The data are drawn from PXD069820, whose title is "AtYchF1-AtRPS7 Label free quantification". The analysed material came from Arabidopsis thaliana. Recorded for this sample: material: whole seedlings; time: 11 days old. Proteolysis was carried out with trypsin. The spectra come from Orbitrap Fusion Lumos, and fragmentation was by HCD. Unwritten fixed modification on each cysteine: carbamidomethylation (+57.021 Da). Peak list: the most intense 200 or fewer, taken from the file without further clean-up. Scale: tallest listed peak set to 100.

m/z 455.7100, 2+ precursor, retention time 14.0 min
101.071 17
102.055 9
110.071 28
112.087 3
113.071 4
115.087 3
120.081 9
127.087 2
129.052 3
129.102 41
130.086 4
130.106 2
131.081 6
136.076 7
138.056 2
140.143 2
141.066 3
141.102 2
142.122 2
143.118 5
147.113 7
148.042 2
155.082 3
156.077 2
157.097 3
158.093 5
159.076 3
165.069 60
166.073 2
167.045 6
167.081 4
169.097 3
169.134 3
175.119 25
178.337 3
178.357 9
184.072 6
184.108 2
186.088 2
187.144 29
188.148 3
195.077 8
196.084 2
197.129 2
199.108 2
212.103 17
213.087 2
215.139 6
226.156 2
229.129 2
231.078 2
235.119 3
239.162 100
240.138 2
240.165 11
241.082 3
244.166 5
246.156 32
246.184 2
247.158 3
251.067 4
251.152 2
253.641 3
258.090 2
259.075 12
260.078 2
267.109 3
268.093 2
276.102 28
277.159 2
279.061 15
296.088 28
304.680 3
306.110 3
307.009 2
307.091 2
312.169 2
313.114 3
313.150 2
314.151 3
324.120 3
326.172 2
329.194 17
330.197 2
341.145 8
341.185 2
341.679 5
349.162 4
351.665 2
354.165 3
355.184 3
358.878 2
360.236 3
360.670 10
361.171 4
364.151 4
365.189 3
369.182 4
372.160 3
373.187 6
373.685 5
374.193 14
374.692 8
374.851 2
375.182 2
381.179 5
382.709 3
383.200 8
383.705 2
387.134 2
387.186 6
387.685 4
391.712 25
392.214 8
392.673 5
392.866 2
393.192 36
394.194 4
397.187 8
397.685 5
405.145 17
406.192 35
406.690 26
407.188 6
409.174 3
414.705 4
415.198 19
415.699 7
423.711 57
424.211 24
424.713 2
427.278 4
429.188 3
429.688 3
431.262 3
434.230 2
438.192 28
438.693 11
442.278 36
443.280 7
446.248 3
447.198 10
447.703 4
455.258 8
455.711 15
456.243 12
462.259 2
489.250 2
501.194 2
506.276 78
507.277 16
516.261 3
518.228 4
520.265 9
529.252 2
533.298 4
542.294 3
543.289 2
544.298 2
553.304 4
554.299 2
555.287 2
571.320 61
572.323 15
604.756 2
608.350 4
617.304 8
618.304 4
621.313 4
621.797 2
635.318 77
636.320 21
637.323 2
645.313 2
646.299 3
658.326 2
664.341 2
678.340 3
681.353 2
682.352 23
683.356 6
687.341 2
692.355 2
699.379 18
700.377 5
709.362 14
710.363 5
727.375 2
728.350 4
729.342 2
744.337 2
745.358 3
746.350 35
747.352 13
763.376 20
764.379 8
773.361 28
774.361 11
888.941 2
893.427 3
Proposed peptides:
* M[Oxidation]QELM[Oxidation]AR (0.99)
Molecular formula: C35H63N11O13S2 | Calculated monoisotopic mass: 909.4048 Da | Precursor error: +0.7 ppm | Share of listed intensity explained: 44% | Bonds covered: 6 of 6
Assigned peaks: 101.071 = immonium Q, 102.055 = immonium E, 112.087 = immonium R-NH3, 158.093 = y(1)-NH3, 175.119 = y(1), 212.103 = b(2)-CH4SO, 229.129 = y(2)-NH3, 246.156 = y(2), 247.158 = y(2) 13C, 253.641 = y(4) 2+, 258.090 = b(2)-H2O, 259.075 = b(2)-NH3, 260.078 = b(2)-NH3 13C, 276.102 = b(2), 329.194 = y(3)-CH4SO, 330.197 = y(3)-CH4SO 13C, 341.145 = b(3)-CH4SO, 373.187 = y(6)-H2O 2+, 373.685 = y(6)-H2O 2+ 13C, 375.182 = y(3)-H2O, 387.134 = b(3)-H2O, 393.192 = y(3), 394.194 = y(3) 13C, 405.145 = b(3), 423.711 = precursor-CH4SO 2+, 424.211 = precursor-CH4SO 2+ 13C, 424.713 = precursor-CH4SO 2+ 13C2, 442.278 = y(4)-CH4SO, 443.280 = y(4)-CH4SO 13C, 447.198 = precursor-NH3 2+, 447.703 = precursor-NH3 2+ 13C, 455.711 = precursor 2+, 489.250 = y(4)-NH3, 506.276 = y(4), 507.277 = y(4) 13C, 518.228 = b(4), 571.320 = y(5)-CH4SO, 572.323 = y(5)-CH4SO 13C, 617.304 = y(5)-H2O, 618.304 = y(5)-H2O 13C, 635.318 = y(5), 636.320 = y(5) 13C, 637.323 = y(5) 13C2, 699.379 = y(6)-CH4SO, 700.377 = y(6)-CH4SO 13C, 746.350 = y(6)-NH3, 747.352 = y(6)-NH3 13C, 763.376 = y(6), 764.379 = y(6) 13C